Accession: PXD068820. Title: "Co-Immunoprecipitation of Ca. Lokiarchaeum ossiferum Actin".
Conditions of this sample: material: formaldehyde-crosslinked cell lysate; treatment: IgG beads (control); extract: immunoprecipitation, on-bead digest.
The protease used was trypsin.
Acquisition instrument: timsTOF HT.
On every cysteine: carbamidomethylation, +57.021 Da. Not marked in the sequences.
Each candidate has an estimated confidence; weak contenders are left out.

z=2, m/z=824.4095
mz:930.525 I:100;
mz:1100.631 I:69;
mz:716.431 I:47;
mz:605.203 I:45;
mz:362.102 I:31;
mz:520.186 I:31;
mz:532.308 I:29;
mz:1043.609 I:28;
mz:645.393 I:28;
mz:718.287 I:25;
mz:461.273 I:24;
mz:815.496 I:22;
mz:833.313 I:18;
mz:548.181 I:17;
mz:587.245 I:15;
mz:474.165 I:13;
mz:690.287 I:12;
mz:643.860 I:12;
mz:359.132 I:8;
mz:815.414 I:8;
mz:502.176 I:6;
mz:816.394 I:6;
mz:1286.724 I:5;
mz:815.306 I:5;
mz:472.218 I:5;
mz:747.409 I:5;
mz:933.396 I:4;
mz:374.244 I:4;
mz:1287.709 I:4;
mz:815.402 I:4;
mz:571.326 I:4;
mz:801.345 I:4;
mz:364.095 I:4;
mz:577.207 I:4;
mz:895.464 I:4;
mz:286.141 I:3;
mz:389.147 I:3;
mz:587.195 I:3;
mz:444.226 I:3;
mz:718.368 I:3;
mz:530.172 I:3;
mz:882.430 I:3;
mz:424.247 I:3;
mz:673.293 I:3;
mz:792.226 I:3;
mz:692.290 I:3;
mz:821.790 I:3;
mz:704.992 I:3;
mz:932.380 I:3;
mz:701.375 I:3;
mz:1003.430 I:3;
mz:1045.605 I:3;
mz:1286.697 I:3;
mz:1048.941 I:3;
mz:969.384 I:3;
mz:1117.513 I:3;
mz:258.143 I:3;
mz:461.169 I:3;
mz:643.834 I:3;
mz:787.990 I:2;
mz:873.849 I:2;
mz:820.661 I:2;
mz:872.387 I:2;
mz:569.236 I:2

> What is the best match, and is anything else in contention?
MDDWGIDVALASVQK
How sure: 0.99

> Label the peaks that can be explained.
258.143 is y2-17; 286.141 is int GID; 359.132 is int DWG; 362.102 is b3; 374.244 is y3; 461.273 is y4; 472.218 is int DWGI; 474.165 is int DDWG; 520.186 is a4; 530.172 is b4-18; 532.308 is y5; 548.181 is b4; 577.207 is a5; 587.195 is b5-18; 605.203 is b5; 643.860 is y12^2; 645.393 is y6; 690.287 is a6; 701.375 is y13^2; 716.431 is y7; 718.287 is b6; 815.306 is b7-18; 815.402 is parent-18^2; 815.496 is y8; 833.313 is b7; 930.525 is y9; 932.380 is b8; 1043.609 is y10; 1100.631 is y11

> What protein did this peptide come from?
2-aminoethylphosphonate--pyruvate transaminase (NEF87_002045, A0ABY6HQH5), residues 186 to 200.

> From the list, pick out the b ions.
b3, b4, b5, b6, b7 and b8.

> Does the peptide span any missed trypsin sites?
None were missed.